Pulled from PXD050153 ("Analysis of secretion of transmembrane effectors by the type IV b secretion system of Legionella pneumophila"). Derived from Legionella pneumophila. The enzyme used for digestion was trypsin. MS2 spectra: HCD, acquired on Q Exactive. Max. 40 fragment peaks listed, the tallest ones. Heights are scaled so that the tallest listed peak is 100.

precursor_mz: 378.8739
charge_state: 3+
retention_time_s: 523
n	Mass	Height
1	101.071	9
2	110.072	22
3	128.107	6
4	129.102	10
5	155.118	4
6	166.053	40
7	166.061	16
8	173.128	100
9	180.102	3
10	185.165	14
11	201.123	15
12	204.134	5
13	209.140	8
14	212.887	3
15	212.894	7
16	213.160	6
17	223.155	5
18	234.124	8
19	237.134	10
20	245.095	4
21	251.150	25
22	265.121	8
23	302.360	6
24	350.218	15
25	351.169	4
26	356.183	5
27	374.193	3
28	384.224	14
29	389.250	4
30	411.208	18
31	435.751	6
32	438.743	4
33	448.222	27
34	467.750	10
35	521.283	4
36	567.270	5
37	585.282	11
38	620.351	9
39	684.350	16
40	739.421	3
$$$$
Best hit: TVIHVHPM[+15.9949]GK (prob. 99%)
Molecular formula: C50H83N15O13S
Theoretical neutral mass: 1133.6015 Da
Error: -1.5 ppm
Share of listed intensity explained: 73%
Backbone bonds with an ion: 7 of 9
Observed mass: 1133.600 Da
Fragment annotation:
ion	m/z
y2	204.134
y3	351.169
y4	448.222
y5	585.282
y6	684.350
y7²⁺	411.208
y8²⁺	467.750
b2	201.123
y1-H2O	129.102
y4-CH4SO	384.224
y5-CH4SO	521.283
y6-CH4SO	620.351
y8-CH4SO²⁺	435.751
a2	173.128
internal VI-CO	185.165
internal HV-CO	209.140
internal VI	213.160
internal IH-CO	223.155
internal HV	237.134
internal PM[+15.9949]	245.095
internal IH	251.150
internal VIH	350.218
internal HVH	374.193
H immonium	110.072